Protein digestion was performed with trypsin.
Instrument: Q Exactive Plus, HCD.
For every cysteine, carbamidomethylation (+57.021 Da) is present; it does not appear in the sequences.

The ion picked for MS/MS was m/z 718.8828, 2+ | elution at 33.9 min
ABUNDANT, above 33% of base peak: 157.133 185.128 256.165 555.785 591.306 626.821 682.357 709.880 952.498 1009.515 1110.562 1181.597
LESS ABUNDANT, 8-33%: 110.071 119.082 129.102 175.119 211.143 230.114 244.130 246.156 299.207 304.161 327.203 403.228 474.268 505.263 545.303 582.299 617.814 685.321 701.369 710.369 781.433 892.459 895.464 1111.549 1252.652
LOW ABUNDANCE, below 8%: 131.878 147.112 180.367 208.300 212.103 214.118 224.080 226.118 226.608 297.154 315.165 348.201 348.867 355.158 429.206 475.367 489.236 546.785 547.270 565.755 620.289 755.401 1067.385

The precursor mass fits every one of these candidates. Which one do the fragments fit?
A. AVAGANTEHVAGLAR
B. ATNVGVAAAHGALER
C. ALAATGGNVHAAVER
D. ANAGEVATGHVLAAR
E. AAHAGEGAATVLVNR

C. Tally of matched b and y ions: 2 for A, 7 for B, 22 for C, 2 for D and 1 for E.

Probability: 0.99
Fragment ions:
* 1009.515 = y10
* 1110.562 = y11
* 256.165 = b3
* 626.821 = y13^2
* 185.128 = b2
* 682.357 = y6
* 591.306 = y12^2
* 555.785 = y11^2
* 157.133 = a2
* 709.880 = prec-18^2
* 1181.597 = y12
* 952.498 = y9
* 474.268 = y4
* 175.119 = y1
* 1252.652 = y13
* 505.263 = y10^2
* 545.303 = y5
* 710.369 = prec-17^2
* 327.203 = b4
* 403.228 = y3
* 781.433 = y7
* 617.814 = y13-18^2
* 582.299 = y12-18^2
* 892.459 = b10
* 110.071 = immonium H
* 299.207 = a4
* 304.161 = y2
* 230.114 = int. ATG
* 895.464 = y8
* 244.130 = int. AAT
* 547.270 = y11-17^2
* 214.118 = int. NV
* 755.401 = b9
* 546.785 = y11-18^2
* 212.103 = int. ATG-18
* 226.118 = int. AAT-18